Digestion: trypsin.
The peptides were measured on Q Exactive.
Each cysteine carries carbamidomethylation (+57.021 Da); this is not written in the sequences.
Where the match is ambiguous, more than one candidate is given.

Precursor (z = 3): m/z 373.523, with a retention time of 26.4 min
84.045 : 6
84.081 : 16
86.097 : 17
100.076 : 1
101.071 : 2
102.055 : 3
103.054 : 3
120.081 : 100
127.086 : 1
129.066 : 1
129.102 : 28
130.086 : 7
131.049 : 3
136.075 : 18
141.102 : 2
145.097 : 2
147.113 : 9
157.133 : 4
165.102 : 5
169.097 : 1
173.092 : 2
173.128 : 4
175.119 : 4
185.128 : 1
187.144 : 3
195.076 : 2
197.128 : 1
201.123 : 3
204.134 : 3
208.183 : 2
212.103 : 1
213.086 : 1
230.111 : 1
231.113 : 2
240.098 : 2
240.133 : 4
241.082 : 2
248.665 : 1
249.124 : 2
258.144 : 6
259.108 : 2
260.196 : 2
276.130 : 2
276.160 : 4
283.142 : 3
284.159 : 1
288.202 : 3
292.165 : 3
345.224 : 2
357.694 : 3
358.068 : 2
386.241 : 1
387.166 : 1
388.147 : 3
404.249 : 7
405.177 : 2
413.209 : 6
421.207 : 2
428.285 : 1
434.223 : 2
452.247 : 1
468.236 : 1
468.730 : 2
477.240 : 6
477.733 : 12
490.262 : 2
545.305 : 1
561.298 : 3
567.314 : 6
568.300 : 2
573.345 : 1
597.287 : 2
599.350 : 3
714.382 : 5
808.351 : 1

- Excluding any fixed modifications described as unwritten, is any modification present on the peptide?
  No, none.

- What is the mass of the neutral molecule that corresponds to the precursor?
  1117.547 Da, the result of (m/z minus 1.00728) times 3.

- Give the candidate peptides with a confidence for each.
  {"FQEFYKEK": "99%"}

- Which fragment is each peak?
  {"84.05": "E-H2O immonium", "84.08": "K-NH3 immonium", "101.07": "Q immonium", "102.06": "E immonium", "120.08": "F immonium", "129.10": "y1-H2O", "130.09": "y1-NH3", "136.08": "Y immonium", "147.11": "y1", "258.14": "y2-H2O", "259.11": "b2-NH3", "276.13": "b2", "284.16": "y4^2", "292.17": "internal-YK", "357.69": "y5^2", "386.24": "y3-H2O", "387.17": "b3-H2O", "388.15": "b3-NH3", "404.25": "y3", "405.18": "b3", "413.21": "y6-H2O^2", "421.21": "internal-YKE", "477.24": "y7-H2O^2", "477.73": "y7-NH3^2", "567.31": "y4", "714.38": "y5"}